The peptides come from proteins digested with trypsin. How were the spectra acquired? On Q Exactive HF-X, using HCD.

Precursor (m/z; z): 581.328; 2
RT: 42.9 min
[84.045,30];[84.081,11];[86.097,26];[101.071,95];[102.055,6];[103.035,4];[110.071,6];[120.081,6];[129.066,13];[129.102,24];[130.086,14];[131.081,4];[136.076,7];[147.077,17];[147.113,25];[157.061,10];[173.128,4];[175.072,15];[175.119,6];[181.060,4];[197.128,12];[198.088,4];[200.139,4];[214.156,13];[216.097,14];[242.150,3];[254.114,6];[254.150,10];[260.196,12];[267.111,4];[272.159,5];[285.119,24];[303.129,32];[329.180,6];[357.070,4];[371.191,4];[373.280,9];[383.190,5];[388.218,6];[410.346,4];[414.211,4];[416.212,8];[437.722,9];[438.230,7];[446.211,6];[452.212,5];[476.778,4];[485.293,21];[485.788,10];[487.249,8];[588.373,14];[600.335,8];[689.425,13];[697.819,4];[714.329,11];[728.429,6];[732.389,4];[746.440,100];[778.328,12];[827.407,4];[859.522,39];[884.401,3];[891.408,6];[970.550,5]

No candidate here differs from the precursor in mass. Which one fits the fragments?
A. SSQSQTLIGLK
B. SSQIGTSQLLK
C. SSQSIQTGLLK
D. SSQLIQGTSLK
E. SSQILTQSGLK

Answer: B
How many b and y ions match? 5 for A, 10 for B, 6 for C, 7 for D and 7 for E.

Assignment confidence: 0.99
Assigned peaks:
m/z 84.05: imm Q-NH3
m/z 84.08: imm K-NH3
m/z 86.10: imm L/I
m/z 101.07: imm Q
m/z 129.10: y1-H2O
m/z 130.09: y1-NH3
m/z 147.08: a2
m/z 147.11: y1
m/z 157.06: b2-H2O
m/z 175.07: b2
m/z 198.09: internal SQ-H2O
m/z 214.16: internal QI-CO
m/z 216.10: internal SQ
m/z 242.15: internal QI
m/z 254.15: internal IGT-H2O
m/z 260.20: y2
m/z 272.16: internal IGT
m/z 285.12: b3-H2O
m/z 303.13: b3
m/z 329.18: internal SQI
m/z 373.28: y3
m/z 388.22: a4
m/z 416.21: b4
m/z 485.29: y9-H2O^2+
m/z 485.79: y9-NH3^2+
m/z 588.37: y5
m/z 689.43: y6
m/z 728.43: y7-H2O
m/z 746.44: y7
m/z 859.52: y8
m/z 970.55: y9-NH3